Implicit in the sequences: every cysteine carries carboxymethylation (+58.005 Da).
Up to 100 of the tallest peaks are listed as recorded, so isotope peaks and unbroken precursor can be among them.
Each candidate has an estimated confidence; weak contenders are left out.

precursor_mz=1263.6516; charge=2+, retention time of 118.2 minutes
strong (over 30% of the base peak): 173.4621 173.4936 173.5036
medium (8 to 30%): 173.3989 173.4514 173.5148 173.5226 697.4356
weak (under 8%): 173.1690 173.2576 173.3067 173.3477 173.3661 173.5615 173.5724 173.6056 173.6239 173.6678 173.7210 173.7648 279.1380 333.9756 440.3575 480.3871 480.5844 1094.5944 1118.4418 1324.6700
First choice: QEVAGTAGLLYVDDPNWPGIGVVR (toss-up, 60%)
Precursor neutral mass: 2525.289 Da
Assigned peaks: 697.4356 y7 | 1094.5944 y10 | 1324.6700 y12

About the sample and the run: The sample under study is from Sus scrofa. Experimental condition: material: vocal fold; treatment: decellularized. Proteolysis was carried out with trypsin. MS/MS acquired on Orbitrap Fusion.